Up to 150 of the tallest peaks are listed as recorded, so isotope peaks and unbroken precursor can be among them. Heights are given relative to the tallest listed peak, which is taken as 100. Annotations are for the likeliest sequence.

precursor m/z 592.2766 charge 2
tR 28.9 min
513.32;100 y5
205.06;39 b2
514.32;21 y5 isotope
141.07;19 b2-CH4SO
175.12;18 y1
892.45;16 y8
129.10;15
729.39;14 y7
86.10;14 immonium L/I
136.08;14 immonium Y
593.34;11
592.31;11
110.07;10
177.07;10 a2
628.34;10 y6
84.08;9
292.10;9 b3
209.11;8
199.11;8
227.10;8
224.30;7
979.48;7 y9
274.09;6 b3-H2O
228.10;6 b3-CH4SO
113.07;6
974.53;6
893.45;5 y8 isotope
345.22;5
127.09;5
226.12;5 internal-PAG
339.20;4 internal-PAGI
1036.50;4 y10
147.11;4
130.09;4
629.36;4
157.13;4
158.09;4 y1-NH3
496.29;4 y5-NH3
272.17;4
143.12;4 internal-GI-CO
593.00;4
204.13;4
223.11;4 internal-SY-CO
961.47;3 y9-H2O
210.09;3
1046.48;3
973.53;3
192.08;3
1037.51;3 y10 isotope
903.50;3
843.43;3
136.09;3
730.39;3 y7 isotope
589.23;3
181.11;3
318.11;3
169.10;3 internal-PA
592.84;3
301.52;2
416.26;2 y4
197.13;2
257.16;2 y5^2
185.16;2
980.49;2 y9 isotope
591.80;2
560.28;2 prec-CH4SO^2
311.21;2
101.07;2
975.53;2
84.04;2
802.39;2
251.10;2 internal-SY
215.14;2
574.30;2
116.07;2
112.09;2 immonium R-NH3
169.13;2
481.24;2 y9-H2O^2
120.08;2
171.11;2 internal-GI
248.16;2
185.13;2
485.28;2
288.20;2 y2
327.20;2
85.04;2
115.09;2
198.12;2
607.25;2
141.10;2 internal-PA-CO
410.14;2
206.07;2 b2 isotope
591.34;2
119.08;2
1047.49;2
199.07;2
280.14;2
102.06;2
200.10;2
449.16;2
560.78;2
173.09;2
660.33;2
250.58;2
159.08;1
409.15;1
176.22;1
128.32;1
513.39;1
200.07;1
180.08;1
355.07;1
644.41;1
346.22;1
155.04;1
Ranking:
  M(ox)GSYTDPAGIR | 0.99
Chemical formula: C49H78N14O18S | Precursor error: +4.0 ppm | Explained intensity: 60% | Measured neutral mass: 1182.539 Da | Residues the ladder does not order: A8-G9

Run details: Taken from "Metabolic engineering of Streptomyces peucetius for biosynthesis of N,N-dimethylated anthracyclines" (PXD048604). This one is from Streptomyces peucetius subsp. caesius. The peptides result from digestion with trypsin. Tandem mass spectra were obtained on Q Exactive HF by means of HCD fragmentation.